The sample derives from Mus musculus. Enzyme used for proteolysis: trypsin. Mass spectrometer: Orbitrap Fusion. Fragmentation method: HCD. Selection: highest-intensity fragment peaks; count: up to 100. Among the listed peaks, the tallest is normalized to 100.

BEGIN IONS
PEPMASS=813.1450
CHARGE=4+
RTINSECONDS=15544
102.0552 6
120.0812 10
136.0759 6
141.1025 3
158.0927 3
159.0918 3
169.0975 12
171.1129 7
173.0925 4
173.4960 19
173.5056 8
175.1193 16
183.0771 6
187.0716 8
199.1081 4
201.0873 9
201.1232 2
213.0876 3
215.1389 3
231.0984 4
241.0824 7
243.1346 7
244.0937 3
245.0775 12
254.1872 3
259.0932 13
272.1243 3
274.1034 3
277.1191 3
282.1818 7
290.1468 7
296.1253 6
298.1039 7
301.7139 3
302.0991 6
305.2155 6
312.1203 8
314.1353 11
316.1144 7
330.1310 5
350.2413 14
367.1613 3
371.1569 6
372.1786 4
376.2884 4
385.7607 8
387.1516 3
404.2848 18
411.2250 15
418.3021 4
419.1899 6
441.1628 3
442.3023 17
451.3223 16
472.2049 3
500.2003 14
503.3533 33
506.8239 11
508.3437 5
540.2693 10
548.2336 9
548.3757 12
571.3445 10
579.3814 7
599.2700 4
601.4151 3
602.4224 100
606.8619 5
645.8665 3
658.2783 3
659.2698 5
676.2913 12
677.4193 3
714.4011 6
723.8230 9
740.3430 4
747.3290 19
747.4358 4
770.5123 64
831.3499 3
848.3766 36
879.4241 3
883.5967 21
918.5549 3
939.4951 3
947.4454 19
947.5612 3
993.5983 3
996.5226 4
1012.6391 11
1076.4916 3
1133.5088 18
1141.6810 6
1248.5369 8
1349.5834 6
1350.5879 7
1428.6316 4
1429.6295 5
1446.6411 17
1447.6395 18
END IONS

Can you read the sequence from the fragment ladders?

The neutral mass calculated from the precursor m/z 813.1450 and charge 4+ is 3248.551 Da.

In the y series, reading runs from the C-terminus and begins at water plus a proton (19.018):
y1 175.1193: +156.1015 = R
y2 290.1468: +115.0275 = D
y3 419.1899: +129.0431 = E
y4 548.2336: +129.0437 = E
y5 676.2913: +128.0577 = Q
y6 747.3290: +71.0377 = A
y7 848.3766: +101.0476 = T
y8 947.4454: +99.0688 = V
y9 1076.4916: +129.0462 = E
y10 1133.5088: +57.0172 = G
y11 1248.5369: +115.0281 = D
y12 1349.5834: +101.0465 = T
y13 1446.6411: +97.0577 = P
Difference between MH+ and the last y ion: 1802.92 = an unresolved gap

b ions in order from the N-terminus, measured from a proton (1.007):
b1 404.2848: +403.2775 = V with the terminal +304.21
b2 503.3533: +99.0685 = V
b3 602.4224: +99.0691 = V
b5 770.5123: +168.0899 = tentatively A + P, order unknown
b6 883.5967: +113.0844 = L/I
b7 1012.6391: +129.0424 = E
b8 1141.6810: +129.0419 = E

b 1141.6810 plus y 1446.6411 differs from the neutral mass plus two protons by 662.24 = an unresolved gap

Putting the steps together: [TMTpro]-VVV[168.0899]LEE[662.24]PTDGEVTAQEEDR. This is not a full sequence. Read L as L or I.

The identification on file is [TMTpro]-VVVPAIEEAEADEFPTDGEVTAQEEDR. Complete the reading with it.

168.0899: PA, 168.090 by calculation
662.24: AEADEF, 662.255 by calculation
Total: 3248.553 Da calculated, 3248.551 Da from the precursor.

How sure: 99%
Peak annotations: 175.12 [y1]; 290.15 [y2]; 419.19 [y3]; 548.23 [y4]; 676.29 [y5]; 747.33 [y6]; 848.38 [y7]; 947.45 [y8]; 1076.49 [y9]; 1133.51 [y10]; 1248.54 [y11]; 1349.58 [y12]; 1446.64 [y13]; 723.82 [y13++]; 404.28 [b1]; 503.35 [b2]; 602.42 [b3]; 770.51 [b5]; 883.60 [b6]; 1012.64 [b7]; 1141.68 [b8]; 158.09 [y1-NH3]; 658.28 [y5-H2O]; 659.27 [y5-NH3]; 831.35 [y7-NH3]; 1428.63 [y13-H2O]; 376.29 [a1]; 141.10 [internal-PA-CO]; 169.10 [internal-PA]; 171.11 [internal-PT-CO]; 173.09 [internal-TA]; 183.08 [internal-EA-H2O]; 187.07 [internal-AD]; 199.11 [internal-PT]; 201.09 [internal-EA]; 201.12 [internal-VT]; 215.14 [internal-IE-CO]; 231.10 [internal-EE-CO]; 241.08 [internal-EE-H2O]; 243.13 [internal-IE]; 245.08 [internal-DE]; 259.09 [internal-EE]; 272.12 [internal-AEA]; 274.10 [internal-TDG]; 277.12 [internal-EF]; 282.18 [internal-PAI]; 296.13 [internal-PTD-H2O]; 298.10 [internal-EAD-H2O]; 302.10 [internal-DGE]; 312.12 [internal-EEA-H2O]; 314.14 [internal-PTD]; 316.11 [internal-EAD]; 330.13 [internal-EEA]; 371.16 [internal-PTDG]; 372.18 [internal-IEE]; 387.15 [internal-QEE]; 411.23 [internal-PAIE]; 500.20 [internal-PTDGE]; 540.27 [internal-PAIEE]; 599.27 [internal-PTDGEV]; 102.06 [imm E]; 120.08 [imm F]; 305.22 [tag ion]; 1350.59 [y12 isotope]; 1429.63 [y13-H2O isotope]; 1447.64 [y13 isotope]